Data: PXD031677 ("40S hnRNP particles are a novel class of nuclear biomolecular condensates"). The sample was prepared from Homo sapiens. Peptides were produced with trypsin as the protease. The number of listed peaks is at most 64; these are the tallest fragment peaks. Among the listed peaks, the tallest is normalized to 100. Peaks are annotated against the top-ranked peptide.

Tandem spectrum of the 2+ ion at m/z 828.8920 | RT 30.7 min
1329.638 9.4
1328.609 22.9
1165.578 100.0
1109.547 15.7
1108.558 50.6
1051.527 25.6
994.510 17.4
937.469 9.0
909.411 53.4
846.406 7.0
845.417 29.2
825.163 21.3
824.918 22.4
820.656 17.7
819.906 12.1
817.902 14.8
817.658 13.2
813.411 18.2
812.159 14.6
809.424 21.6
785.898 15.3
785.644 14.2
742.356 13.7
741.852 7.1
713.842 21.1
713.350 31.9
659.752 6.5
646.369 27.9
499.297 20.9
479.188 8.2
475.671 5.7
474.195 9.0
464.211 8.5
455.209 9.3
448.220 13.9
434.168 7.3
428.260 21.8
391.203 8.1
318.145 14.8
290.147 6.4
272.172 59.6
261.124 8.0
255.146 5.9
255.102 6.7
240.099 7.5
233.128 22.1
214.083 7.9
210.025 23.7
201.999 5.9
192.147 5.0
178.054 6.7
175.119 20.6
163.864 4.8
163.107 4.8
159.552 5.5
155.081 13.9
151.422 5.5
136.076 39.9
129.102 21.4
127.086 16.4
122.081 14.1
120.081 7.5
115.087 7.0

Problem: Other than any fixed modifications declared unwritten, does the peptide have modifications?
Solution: Yes (formylation on K14).

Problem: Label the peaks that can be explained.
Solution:
y1	175.12
y2	272.17
y3	428.26
y4	499.30
y5	646.37
y6	809.42
y8	994.51
y9	1051.53
y10	1108.56
y11	1165.58
y13^2+	713.35
y14^2+	741.85
y2-17	255.15
b3-18	214.08
b5-18	474.20
int. GP-28	127.09
int. GP	155.08
int. PY-28	233.13
int. PY	261.12
int. GPY	318.15
immonium F	120.08
immonium Y	136.08

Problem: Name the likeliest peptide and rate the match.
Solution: SSGPYGGGGQYFAK[Formyl]PR
Est. probability: 0.90

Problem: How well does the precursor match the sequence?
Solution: The mass error is +0.1 ppm, as the calculated m/z is 828.8919.

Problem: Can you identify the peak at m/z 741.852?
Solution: Ion: y14^2+. m/z: 741.852. Corresponds to the last 14 residues (GPYGGGGQYFAKPR), charge 2+.

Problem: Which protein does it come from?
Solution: Heterogeneous nuclear ribonucleoprotein A1 (HNRNPA1, P09651), residues 337 to 352.